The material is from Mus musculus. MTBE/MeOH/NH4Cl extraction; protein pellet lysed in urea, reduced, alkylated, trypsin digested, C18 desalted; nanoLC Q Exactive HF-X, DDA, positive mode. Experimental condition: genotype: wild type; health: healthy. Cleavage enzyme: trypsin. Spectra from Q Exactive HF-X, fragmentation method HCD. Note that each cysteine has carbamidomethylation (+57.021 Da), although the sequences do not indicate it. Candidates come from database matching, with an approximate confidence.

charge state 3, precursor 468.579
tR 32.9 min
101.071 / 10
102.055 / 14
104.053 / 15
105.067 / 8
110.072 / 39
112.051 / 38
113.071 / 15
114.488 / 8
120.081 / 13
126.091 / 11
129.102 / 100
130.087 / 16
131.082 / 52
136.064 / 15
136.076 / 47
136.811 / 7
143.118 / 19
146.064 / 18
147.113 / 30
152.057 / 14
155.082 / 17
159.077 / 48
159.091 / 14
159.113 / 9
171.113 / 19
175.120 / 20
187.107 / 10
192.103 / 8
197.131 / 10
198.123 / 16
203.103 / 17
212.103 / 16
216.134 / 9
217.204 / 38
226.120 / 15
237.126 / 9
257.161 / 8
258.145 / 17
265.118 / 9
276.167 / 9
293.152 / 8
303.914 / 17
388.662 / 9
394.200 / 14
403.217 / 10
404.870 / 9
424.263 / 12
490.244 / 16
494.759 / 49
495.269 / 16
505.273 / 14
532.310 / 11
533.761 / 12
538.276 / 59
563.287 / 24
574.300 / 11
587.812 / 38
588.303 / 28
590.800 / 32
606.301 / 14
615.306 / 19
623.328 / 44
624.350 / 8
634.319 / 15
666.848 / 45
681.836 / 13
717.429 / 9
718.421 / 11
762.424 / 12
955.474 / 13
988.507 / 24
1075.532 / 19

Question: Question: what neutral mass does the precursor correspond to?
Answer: It comes to 1402.715 Da, via (m/z − 1.00728) × 3.

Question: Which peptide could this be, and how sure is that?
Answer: ASAVSPEKAPMTSK (99%)

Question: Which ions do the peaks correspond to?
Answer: y1 = 147.113 | y5 = 563.287 | y6 = 634.319 | y7 = 762.424 | y9 = 988.507 | y9^2+ = 494.759 | y10 = 1075.532 | y10^2+ = 538.276 | y11^2+ = 587.812 | y12^2+ = 623.328 | y13^2+ = 666.848 | b2 = 159.077 | y1-H2O = 129.102 | y1-NH3 = 130.087 | y2-H2O = 216.134 | b3-H2O = 212.103 | a2 = 131.082 | internal SAV = 258.145 | E immonium = 102.055 | M immonium = 104.053

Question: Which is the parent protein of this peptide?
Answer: Treacle protein (Tcof1, O08784), residues 1212 to 1225.

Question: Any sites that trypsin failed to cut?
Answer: 1: after K8.

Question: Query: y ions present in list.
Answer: y1, y5, y6, y7, y9, y10, y11, y12 and y13.

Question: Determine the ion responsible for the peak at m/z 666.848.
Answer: m/z 666.848 is y13^2+: the last 13 residues (SAVSPEKAPMTSK), charge 2+.